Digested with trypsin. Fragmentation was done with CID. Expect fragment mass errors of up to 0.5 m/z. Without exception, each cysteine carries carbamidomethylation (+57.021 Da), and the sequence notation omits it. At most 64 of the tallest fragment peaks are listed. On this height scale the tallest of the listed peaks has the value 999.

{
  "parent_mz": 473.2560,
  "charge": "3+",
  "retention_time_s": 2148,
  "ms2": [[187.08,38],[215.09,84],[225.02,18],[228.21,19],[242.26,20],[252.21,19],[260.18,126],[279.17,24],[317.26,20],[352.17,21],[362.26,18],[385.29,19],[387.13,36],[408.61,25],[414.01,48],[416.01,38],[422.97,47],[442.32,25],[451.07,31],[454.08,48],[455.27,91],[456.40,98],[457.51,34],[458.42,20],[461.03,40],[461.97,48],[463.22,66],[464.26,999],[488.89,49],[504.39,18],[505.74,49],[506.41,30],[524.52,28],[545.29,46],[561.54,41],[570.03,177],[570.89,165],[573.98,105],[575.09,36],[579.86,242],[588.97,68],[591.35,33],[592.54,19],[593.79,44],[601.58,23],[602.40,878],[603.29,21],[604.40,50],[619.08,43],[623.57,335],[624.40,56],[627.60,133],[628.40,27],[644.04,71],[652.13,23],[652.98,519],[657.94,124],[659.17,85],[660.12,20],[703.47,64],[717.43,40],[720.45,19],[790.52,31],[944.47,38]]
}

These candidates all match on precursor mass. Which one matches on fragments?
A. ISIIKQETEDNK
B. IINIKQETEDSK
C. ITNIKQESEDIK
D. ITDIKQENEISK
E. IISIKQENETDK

Candidate C, ITNIKQESEDIK. In terms of matched b and y ions, the counts are 2 for A, 3 for B, 15 for C, 6 for D and 2 for E.

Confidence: near certain, 99%
Fragment assignments: 187.08 [a2] | 215.09 [b2] | 260.18 [y2] | 442.32 [b4] | 488.89 [y8 2+] | 545.29 [y9 2+] | 579.86 [b10 2+] | 591.35 [y5] | 602.40 [y10 2+] | 652.98 [y11 2+]